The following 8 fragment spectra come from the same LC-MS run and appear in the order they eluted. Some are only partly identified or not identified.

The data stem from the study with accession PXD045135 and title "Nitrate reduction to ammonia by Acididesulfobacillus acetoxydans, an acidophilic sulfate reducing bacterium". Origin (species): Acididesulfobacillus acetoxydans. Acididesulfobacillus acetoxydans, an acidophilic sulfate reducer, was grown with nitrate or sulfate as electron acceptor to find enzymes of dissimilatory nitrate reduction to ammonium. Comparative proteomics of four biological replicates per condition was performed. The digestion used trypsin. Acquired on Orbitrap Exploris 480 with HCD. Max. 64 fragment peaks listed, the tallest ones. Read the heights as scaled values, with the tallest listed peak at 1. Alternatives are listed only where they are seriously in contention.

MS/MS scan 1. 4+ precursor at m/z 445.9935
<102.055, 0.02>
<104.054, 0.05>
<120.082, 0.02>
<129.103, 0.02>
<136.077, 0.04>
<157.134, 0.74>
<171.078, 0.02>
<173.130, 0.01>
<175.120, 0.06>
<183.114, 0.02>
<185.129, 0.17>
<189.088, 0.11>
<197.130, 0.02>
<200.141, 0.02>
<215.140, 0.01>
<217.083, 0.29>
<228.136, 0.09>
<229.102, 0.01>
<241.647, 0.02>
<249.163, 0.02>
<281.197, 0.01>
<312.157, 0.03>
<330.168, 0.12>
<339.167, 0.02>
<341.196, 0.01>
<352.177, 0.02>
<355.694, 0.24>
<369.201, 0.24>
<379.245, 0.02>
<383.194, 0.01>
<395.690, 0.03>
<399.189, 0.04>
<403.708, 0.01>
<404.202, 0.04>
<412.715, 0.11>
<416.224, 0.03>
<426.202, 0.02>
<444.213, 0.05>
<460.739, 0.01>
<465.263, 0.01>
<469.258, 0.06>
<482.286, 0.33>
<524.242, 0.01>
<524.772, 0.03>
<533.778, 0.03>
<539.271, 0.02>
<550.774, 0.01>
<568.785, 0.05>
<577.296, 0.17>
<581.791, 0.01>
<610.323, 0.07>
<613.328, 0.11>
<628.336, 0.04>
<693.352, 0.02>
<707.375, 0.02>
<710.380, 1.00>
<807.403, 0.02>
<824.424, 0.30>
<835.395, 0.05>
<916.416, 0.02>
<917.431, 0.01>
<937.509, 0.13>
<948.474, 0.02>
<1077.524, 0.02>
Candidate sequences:
- TVKEKEETVKYAAER: 90%
Mods: none
Precursor neutral mass: 1779.945 Da
What each peak is: 102.06 = imm E; 136.08 = imm Y; 173.13 = a2; 175.12 = y1; 183.11 = b2-H2O; 369.20 = y6^2; 460.74 = y8-NH3^2; 469.26 = y8^2; 524.77 = y9-H2O^2; 533.78 = y9^2; 937.51 = y8
Looks chimeric with: ALSELNPMLGHR [z=3] - 185.13 = b2; 482.29 = y4; 613.33 = y5; 710.38 = y6; 824.42 = y7

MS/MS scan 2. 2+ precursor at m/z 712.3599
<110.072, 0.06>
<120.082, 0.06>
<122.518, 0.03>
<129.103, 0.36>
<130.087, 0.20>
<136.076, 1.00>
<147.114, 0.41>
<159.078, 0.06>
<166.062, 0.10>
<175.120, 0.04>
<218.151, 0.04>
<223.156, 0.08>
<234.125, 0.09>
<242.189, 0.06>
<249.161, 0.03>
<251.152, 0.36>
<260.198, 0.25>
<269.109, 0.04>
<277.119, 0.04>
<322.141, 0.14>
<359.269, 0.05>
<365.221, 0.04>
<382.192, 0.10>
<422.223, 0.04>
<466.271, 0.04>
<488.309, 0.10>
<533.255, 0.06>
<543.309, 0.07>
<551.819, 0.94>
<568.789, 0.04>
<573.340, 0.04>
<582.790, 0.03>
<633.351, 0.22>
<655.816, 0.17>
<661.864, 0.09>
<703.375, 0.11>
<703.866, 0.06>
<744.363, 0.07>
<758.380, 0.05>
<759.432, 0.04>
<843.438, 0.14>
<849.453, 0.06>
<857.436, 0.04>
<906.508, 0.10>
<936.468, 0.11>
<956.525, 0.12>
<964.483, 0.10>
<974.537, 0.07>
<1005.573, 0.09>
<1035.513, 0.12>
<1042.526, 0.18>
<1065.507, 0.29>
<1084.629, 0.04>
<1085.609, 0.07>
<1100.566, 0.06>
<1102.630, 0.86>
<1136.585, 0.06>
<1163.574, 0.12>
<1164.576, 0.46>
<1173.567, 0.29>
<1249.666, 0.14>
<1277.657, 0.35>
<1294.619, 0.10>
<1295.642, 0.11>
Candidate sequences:
- LHMGQVYETFAK: 99%
Mods: none
Precursor neutral mass: 1422.705 Da
What each peak is: 110.07 = imm H; 120.08 = imm F; 129.10 = y1-H2O; 130.09 = y1-NH3; 136.08 = imm Y; 147.11 = y1; 218.15 = y2; 223.16 = a2; 251.15 = b2; 365.22 = y3; 382.19 = b3; 466.27 = y4; 655.82 = y11^2; 758.38 = y6; 1042.53 = y9; 1173.57 = y10
Looks chimeric with: TGYPVFRDEVLK [z=2] - 159.08 = b2; 260.20 = y2; 322.14 = b3; 359.27 = y3; 488.31 = y4; 906.51 = y7; 936.47 = b8; 1005.57 = y8; 1065.51 = b9; 1102.63 = y9; 1164.58 = b10; 1277.66 = b11

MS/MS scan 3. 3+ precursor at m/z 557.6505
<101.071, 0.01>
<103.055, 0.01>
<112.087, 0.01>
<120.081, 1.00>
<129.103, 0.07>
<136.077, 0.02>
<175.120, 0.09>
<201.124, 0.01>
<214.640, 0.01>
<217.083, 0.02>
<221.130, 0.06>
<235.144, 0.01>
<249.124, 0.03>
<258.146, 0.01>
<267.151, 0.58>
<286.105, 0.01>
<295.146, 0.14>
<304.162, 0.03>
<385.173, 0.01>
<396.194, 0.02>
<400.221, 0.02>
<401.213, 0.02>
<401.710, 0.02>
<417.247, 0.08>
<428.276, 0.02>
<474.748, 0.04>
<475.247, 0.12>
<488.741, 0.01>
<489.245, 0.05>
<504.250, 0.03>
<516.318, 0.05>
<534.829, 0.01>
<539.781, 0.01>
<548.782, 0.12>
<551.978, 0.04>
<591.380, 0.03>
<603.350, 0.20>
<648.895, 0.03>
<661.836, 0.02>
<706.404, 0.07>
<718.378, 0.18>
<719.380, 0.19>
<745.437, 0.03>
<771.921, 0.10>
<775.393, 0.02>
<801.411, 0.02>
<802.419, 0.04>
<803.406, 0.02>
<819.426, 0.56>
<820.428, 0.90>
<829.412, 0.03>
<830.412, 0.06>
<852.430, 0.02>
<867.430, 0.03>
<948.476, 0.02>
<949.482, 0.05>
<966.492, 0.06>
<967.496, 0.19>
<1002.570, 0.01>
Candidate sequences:
- KMDDLTVVILDRPR: 90%
Mods: none
Precursor neutral mass: 1669.930 Da
What each peak is: 112.09 = imm R-NH3; 175.12 = y1; 214.64 = y3^2; 428.28 = y3; 534.83 = y9^2; 551.98 = parent-NH3^3; 591.38 = y10^2; 648.90 = y11^2; 706.40 = y12^2; 771.92 = y13^2; 803.41 = b7
Looks chimeric with: FFTDSVLER [z=2] - 295.15 = b2; 304.16 = y2; 396.19 = b3; 417.25 = y3; 516.32 = y4; 603.35 = y5; 718.38 = y6; 819.43 = y7; 966.49 = y8

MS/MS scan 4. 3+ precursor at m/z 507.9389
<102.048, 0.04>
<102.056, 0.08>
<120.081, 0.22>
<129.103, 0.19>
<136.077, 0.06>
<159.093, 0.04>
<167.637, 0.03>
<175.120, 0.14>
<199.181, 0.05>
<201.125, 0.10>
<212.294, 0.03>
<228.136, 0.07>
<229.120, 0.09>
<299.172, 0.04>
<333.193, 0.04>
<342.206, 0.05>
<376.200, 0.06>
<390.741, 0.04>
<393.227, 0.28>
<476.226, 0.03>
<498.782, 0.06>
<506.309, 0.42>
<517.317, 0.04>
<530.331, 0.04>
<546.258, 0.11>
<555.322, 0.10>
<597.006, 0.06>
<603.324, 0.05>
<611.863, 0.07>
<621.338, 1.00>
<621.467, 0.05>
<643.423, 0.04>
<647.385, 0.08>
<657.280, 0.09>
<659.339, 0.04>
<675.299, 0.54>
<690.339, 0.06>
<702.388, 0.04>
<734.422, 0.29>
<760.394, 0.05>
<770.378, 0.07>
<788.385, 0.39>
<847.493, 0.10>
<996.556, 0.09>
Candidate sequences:
- SGKSDAELLDIFAR: 99%
Mods: none
Precursor neutral mass: 1520.795 Da
What each peak is: 102.06 = imm E; 120.08 = imm F; 175.12 = y1; 201.13 = internal LD-CO; 229.12 = internal LD; 342.21 = internal LLD; 376.20 = y3-NH3; 393.23 = y3; 506.31 = y4; 546.26 = b6; 603.32 = y5-H2O; 621.34 = y5; 657.28 = b7-H2O; 675.30 = b7; 734.42 = y6; 760.39 = a8; 770.38 = b8-H2O; 788.39 = b8
Looks chimeric with: AGVALISEHIELLR [z=3] - 228.14 = b3; 299.17 = b4; 530.33 = y4; 996.56 = y8

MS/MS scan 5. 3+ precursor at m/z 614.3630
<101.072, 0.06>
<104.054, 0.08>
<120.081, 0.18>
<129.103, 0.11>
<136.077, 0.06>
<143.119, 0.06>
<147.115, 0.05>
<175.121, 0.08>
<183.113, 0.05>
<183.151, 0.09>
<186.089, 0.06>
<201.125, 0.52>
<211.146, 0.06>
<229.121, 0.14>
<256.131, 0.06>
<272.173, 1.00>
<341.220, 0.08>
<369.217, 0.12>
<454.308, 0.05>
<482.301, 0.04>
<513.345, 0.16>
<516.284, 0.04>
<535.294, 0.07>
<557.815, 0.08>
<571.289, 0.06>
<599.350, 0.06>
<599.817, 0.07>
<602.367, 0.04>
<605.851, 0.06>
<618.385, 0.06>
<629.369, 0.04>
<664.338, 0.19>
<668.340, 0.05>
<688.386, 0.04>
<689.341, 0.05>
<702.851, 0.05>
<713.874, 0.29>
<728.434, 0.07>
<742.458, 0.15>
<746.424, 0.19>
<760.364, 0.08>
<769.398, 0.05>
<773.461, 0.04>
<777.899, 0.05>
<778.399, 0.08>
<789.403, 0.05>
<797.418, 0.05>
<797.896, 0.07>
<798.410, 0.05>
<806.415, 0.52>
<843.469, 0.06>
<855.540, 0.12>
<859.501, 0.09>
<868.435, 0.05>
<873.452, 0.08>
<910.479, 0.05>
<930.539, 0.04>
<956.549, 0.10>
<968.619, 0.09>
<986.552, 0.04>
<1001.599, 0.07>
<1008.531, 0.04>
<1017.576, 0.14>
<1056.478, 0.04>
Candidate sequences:
- FGNIEQALIITQPVVAK: 90%
Mods: none
Precursor neutral mass: 1840.067 Da
What each peak is: 101.07 = imm Q; 120.08 = imm F; 129.10 = y1-H2O; 147.12 = y1; 201.13 = y2-NH3; 513.35 = y5; 689.34 = b6; 742.46 = y7; 760.36 = b7; 855.54 = y8; 873.45 = b8; 968.62 = y9; 986.55 = b9
Looks chimeric with: LPSALFVIDPR [z=2] - 175.12 = y1; 211.15 = b2; 272.17 = y2; 369.22 = b4; 482.30 = b5; 629.37 = b6; 746.42 = y6; 956.55 = b9

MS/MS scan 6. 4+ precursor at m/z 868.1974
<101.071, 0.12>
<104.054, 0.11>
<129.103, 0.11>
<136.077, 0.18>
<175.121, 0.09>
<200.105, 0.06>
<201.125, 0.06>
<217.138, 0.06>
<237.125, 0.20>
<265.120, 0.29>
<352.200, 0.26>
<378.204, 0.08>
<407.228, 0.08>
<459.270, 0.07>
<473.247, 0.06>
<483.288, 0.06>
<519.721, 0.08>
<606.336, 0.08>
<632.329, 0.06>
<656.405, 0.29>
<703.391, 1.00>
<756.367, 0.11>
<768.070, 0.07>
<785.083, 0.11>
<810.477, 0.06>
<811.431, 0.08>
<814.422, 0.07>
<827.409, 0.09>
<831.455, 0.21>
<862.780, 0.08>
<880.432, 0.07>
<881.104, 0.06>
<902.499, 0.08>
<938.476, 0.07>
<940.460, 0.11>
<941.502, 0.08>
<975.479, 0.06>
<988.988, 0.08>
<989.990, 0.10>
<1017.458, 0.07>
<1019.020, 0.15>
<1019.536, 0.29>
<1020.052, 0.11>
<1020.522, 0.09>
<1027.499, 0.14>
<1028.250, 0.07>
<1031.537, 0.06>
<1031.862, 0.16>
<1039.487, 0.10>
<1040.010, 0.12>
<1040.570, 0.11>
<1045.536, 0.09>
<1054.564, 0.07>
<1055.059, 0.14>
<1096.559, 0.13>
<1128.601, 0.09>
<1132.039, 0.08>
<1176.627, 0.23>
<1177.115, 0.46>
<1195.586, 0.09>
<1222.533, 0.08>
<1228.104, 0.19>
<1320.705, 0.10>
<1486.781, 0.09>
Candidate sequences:
- TYLPGLSKDIVM(+15.99)VPLMHDSPDELAQPFGQVR: 80%
- TYLPGLSKDIVMVPLM(+15.99)HDSPDELAQPFGQVR: 5%
Localization is not certain.
Precursor neutral mass: 3468.760 Da
What each peak is for the first candidate: 101.07 = imm Q; 104.05 = imm M; 136.08 = imm Y; 175.12 = y1; 237.13 = a2; 265.12 = b2; 352.20 = y6^2; 378.20 = b3; 459.27 = y4; 606.34 = y5; 703.39 = y6; 814.42 = y7-NH3; 831.46 = y7; 880.43 = b24^3; 902.50 = y8; 1031.54 = y28^3; 1228.10 = b22^2
Looks chimeric with: YSTIGWNYMPFAGGSVIHPHLQALAGPEPSNR [z=4] - 473.25 = y4; 756.37 = y7; 827.41 = y8; 1486.78 = y14

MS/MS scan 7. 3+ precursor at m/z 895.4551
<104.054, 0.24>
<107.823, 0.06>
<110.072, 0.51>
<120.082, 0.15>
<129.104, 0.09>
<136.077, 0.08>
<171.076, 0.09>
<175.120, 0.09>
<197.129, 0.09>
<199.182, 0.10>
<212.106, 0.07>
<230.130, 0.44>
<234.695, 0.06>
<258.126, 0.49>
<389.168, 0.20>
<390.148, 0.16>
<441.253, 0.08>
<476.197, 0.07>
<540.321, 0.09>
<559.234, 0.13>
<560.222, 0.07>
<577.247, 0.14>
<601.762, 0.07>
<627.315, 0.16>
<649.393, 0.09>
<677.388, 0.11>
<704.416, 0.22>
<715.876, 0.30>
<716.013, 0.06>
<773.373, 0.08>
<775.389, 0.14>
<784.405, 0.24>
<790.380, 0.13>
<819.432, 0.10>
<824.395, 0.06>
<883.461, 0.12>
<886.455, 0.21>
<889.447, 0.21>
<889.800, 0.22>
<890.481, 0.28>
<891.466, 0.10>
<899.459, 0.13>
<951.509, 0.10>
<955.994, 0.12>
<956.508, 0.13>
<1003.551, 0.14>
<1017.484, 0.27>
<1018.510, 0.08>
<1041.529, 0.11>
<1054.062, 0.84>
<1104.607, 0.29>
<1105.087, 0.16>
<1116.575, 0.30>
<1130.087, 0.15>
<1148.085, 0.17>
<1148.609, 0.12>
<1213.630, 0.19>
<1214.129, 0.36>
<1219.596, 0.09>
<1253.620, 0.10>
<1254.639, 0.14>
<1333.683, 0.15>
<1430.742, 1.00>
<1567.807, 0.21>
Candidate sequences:
- (-17.03)-QFMSTPVIMVHPNDTIADTIALMR: 99%
Mods: cyclisation to pyroglutamate on the N-terminus
Precursor neutral mass: 2683.343 Da
What each peak is: 104.05 = imm M; 110.07 = imm H; 120.08 = imm F; 175.12 = y1; 197.13 = internal PV; 212.11 = internal PN; 390.15 = b3; 441.25 = internal PVIM; 540.32 = internal PVIMV; 560.22 = b5-H2O; 677.39 = internal PVIMVH; 704.42 = y6; 715.88 = y13^2; 775.39 = y14-H2O^2; 784.41 = y14^2; 819.43 = y7; 889.45 = parent-H2O^3; 890.48 = y8; 899.46 = y16^2; 955.99 = y17^2; 1003.55 = y9; 1054.06 = y19^2; 1104.61 = y10; 1148.09 = y21^2; 1213.63 = y22^2; 1214.13 = y22^2 isotope; 1333.68 = y12; 1430.74 = y13; 1567.81 = y14

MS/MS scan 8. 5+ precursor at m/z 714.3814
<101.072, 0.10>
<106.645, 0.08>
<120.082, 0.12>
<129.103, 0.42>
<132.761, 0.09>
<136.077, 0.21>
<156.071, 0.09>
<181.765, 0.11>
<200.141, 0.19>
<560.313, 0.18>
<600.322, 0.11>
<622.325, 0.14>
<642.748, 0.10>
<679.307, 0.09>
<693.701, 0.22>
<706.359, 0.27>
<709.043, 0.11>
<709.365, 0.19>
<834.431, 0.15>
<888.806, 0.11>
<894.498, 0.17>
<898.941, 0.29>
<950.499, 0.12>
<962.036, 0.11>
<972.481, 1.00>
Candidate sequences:
- AGYEPGKQIALAIDTAATELYRDGIYNLAGEGVK: 60%
Precursor neutral mass: 3566.871 Da
What each peak is: 101.07 = a2; 129.10 = y1-H2O; 136.08 = imm Y; 560.31 = y6; 600.32 = b12^2; 834.43 = y15^2; 950.50 = y9